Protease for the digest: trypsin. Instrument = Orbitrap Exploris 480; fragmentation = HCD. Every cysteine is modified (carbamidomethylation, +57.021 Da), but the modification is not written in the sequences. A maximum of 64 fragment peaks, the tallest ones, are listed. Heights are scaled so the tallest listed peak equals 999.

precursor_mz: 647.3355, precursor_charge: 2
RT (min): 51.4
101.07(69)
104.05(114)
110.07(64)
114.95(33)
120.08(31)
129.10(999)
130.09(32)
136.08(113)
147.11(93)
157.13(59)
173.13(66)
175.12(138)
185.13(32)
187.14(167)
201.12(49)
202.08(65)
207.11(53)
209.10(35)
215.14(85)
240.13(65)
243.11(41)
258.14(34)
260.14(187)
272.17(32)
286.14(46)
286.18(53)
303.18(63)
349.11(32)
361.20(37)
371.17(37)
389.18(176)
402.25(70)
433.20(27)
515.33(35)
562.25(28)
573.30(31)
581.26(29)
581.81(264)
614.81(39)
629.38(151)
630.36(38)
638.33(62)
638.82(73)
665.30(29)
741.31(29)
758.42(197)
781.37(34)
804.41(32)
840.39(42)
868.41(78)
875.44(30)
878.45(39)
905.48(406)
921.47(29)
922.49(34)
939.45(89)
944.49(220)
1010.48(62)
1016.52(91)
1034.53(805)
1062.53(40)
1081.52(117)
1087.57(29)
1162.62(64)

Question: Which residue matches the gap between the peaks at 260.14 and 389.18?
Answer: The match is glutamate (E): gap 129.04, residue mass 129.04.

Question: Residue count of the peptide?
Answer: Peptide length = 10 residues.

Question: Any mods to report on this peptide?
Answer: None.

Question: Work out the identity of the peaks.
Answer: 175.12 -> y1+ +R, 303.18 -> y2+ +Q, 402.25 -> y3+ +V, 515.33 -> y4+ +L, 629.38 -> y5+ +N, 758.42 -> y6+ +E, 905.48 -> y7+ +F, 1034.53 -> y8+ +E, 1162.62 -> y9+ +K, 581.81 -> y9++, 260.14 -> b2+ +MK, 389.18 -> b3+ +E, 1016.52 -> y8-H2O+, 573.30 -> y9-NH3++, 243.11 -> b2-NH3+, 371.17 -> b3-H2O+, 638.33 -> precursor-H2O++, 638.82 -> precursor-NH3++, 240.13 -> int(KE-H2O), 258.14 -> int(KE), 101.07 -> Q immonium, 104.05 -> M immonium, 120.08 -> F immonium

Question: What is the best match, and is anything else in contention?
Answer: MKEFENLVQR - 0.99

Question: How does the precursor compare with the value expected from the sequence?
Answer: Since the calculated m/z is 647.3346, the error works out to +1.3 ppm.